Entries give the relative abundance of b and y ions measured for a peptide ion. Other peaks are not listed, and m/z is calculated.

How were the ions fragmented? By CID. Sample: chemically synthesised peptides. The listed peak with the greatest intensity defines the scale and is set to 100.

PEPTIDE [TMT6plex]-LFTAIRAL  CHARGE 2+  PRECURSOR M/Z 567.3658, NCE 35
1. 203.139: 3 (y2)
2. 322.708: 2 (y6++)
3. 343.254: 28 (b1)
4. 359.240: 3 (y3)
5. 466.300: 100 (b6++)
6. 472.324: 6 (y4)
7. 490.323: 17 (b2)
8. 501.819: 28 (b7++)
9. 543.361: 6 (y5)
10. 591.370: 10 (b3)
11. 644.409: 22 (y6)
12. 662.407: 46 (b4)
13. 775.492: 26 (b5)
14. 791.477: 50 (y7)

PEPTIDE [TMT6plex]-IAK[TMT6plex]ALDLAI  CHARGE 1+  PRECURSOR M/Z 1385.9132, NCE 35
1. 771.549: 13 (b3)
2. 842.586: 12 (b4)
3. 955.670: 14 (b5)
4. 972.629: 5 (y7)
5. 1043.666: 7 (y8)
6. 1070.697: 100 (b6)
7. 1183.781: 39 (b7)
8. 1254.819: 47 (b8)

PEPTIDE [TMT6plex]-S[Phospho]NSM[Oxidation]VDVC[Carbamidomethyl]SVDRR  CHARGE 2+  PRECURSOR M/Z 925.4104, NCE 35
1. 331.220: 4 (y2)
2. 844.347: 100 (b5)
3. 891.447: 9 (y7)
4. 959.374: 5 (b6)
5. 1519.601: 4 (b11)

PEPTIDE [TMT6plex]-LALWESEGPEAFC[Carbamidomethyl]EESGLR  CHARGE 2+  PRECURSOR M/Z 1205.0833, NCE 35
1. 343.254: 23 (b1)
2. 414.291: 38 (b2)
3. 432.257: 15 (y4)
4. 527.375: 54 (b3)
5. 561.299: 31 (y5)
6. 647.790: 23 (y11++)
7. 713.455: 38 (b4)
8. 842.497: 62 (b5)
9. 850.372: 15 (y7)
10. 929.529: 38 (b6)
11. 997.441: 15 (y8)
12. 998.441: 8 (y17++)
13. 1058.572: 85 (b7)
14. 1068.478: 38 (y9)
15. 1115.593: 31 (b8)
16. 1294.573: 23 (y11)
17. 1341.689: 31 (b10)
18. 1351.595: 100 (y12)
19. 1412.726: 15 (b11)
20. 1480.637: 31 (y13)
21. 1559.794: 15 (b12)
22. 1567.669: 77 (y14)
23. 1696.712: 38 (y15)
24. 1848.868: 8 (b14)
25. 1882.791: 46 (y16)
26. 1977.910: 8 (b15)
27. 1995.875: 15 (y17)

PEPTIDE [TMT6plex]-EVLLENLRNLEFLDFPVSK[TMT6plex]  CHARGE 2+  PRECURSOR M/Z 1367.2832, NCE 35
1. 458.281: 5 (b2)
2. 463.308: 15 (y2)
3. 562.376: 3 (y3)
4. 571.365: 6 (b3)
5. 655.863: 1 (y9++)
6. 659.429: 33 (y4)
7. 684.449: 6 (b4)
8. 769.427: 1 (y11++)
9. 776.948: 1 (b11++)
10. 806.497: 98 (y5)
11. 813.492: 8 (b5)
12. 850.483: 4 (b12++)
13. 904.019: 2 (y13++)
14. 907.025: 2 (b13++)
15. 921.524: 17 (y6)
16. 927.535: 6 (b6)
17. 961.041: 5 (y14++)
18. 964.538: 30 (b14++)
19. 1025.562: 3 (y15++)
20. 1034.608: 13 (y7)
21. 1038.072: 4 (b15++)
22. 1040.619: 5 (b7)
23. 1082.104: 2 (y16++)
24. 1086.599: 4 (b16++)
25. 1136.133: 3 (b17++)
26. 1138.646: 5 (y17++)
27. 1179.649: 8 (b18++)
28. 1181.677: 17 (y8)
29. 1188.180: 14 (y18++)
30. 1196.720: 6 (b8)
31. 1310.719: 13 (y9)
32. 1423.803: 8 (y10)
33. 1537.846: 3 (y11)
34. 1552.890: 19 (b11)
35. 1693.948: 3 (y12)
36. 1699.958: 8 (b12)
37. 1807.031: 2 (y13)
38. 1813.042: 10 (b13)
39. 1921.074: 5 (y14)
40. 1928.069: 100 (b14)

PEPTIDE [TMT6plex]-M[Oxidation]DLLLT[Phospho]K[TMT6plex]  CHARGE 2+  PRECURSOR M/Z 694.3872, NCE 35
1. 376.276: 100 (y1)
2. 377.206: 20 (b1)
3. 392.233: 3 (y4++)
4. 448.775: 2 (y5++)
5. 492.233: 41 (b2)
6. 506.288: 15 (y6++)
7. 557.290: 14 (y2)
8. 605.317: 21 (b3)
9. 670.374: 14 (y3)
10. 718.401: 14 (b4)
11. 783.458: 14 (y4)
12. 831.485: 23 (b5)
13. 896.542: 33 (y5)
14. 1011.569: 12 (y6)
15. 1012.499: 18 (b6)

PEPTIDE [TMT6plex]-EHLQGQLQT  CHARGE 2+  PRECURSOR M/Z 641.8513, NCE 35
1. 248.124: 4 (y2)
2. 361.208: 2 (y3)
3. 369.211: 1 (b4++)
4. 397.722: 1 (b5++)
5. 461.751: 18 (b6++)
6. 462.749: 4 (y8++)
7. 489.267: 1 (y4)
8. 496.272: 4 (b2)
9. 518.293: 29 (b7++)
10. 546.288: 4 (y5)
11. 582.322: 100 (b8++)
12. 609.356: 13 (b3)
13. 674.347: 2 (y6)
14. 737.414: 12 (b4)
15. 787.431: 1 (y7)
16. 794.436: 2 (b5)
17. 922.494: 9 (b6)
18. 924.490: 3 (y8)
19. 1035.578: 13 (b7)

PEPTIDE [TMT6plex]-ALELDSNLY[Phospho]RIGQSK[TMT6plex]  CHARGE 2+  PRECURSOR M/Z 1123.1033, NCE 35
1. 376.276: 26 (y1)
2. 414.291: 9 (b2)
3. 463.308: 8 (y2)
4. 543.334: 23 (b3)
5. 580.805: 1 (y7++)
6. 591.366: 5 (y3)
7. 637.347: 3 (y8++)
8. 648.388: 15 (y4)
9. 656.418: 9 (b4)
10. 694.368: 1 (y9++)
11. 737.884: 6 (y10++)
12. 742.871: 2 (b10++)
13. 761.472: 9 (y5)
14. 771.445: 100 (b5)
15. 795.398: 5 (y11++)
16. 799.413: 4 (b11++)
17. 827.924: 10 (b12++)
18. 851.940: 10 (y12++)
19. 858.477: 7 (b6)
20. 891.953: 8 (b13++)
21. 916.461: 4 (y13++)
22. 917.573: 14 (y6)
23. 935.469: 12 (b14++)
24. 972.520: 14 (b7)
25. 1085.604: 21 (b8)
26. 1160.603: 7 (y7)
27. 1273.687: 6 (y8)
28. 1328.634: 4 (b9)
29. 1387.730: 5 (y9)
30. 1474.762: 76 (y10)
31. 1484.735: 4 (b10)
32. 1589.789: 7 (y11)
33. 1597.819: 9 (b11)
34. 1654.840: 4 (b12)
35. 1702.873: 10 (y12)
36. 1782.899: 6 (b13)
37. 1831.915: 1 (y13)
38. 1869.931: 9 (b14)
39. 1944.999: 1 (y14)

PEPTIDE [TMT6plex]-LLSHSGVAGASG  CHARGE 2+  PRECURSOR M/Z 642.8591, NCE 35
1. 343.254: 2 (b1)
2. 362.167: 4 (y5)
3. 412.745: 16 (b6++)
4. 456.338: 3 (b2)
5. 461.235: 1 (y6)
6. 462.279: 38 (b7++)
7. 497.798: 32 (b8++)
8. 518.257: 1 (y7)
9. 526.309: 87 (b9++)
10. 543.370: 10 (b3)
11. 561.827: 100 (b10++)
12. 605.289: 50 (y8)
13. 680.429: 10 (b4)
14. 742.348: 1 (y9)
15. 767.461: 5 (b5)
16. 824.483: 3 (b6)
17. 829.380: 1 (y10)
18. 923.551: 15 (b7)
19. 942.464: 1 (y11)
20. 994.588: 3 (b8)

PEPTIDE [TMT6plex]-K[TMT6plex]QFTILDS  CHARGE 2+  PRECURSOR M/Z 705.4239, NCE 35
1. 482.305: 18 (b4++)
2. 538.847: 29 (b5++)
3. 587.428: 2 (b1)
4. 595.389: 16 (b6++)
5. 652.903: 100 (b7++)
6. 862.555: 1 (b3)
7. 963.603: 1 (b4)
8. 1076.687: 1 (b5)

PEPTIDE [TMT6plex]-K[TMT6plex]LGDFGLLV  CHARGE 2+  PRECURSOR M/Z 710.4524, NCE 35
1. 401.276: 2 (y4)
2. 436.784: 45 (b4++)
3. 510.318: 4 (b5++)
4. 538.829: 28 (b6++)
5. 587.428: 3 (b1)
6. 595.371: 100 (b7++)
7. 651.913: 72 (b8++)
8. 700.512: 1 (b2)
9. 872.561: 6 (b4)
10. 1019.629: 1 (b5)
11. 1076.651: 2 (b6)
12. 1189.734: 3 (b7)

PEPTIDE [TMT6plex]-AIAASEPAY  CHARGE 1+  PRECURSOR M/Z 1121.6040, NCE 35
1. 414.291: 11 (b2)
2. 485.328: 16 (b3)
3. 556.366: 25 (b4)
4. 643.398: 23 (b5)
5. 772.440: 100 (b6)
6. 869.493: 7 (b7)
7. 940.530: 30 (b8)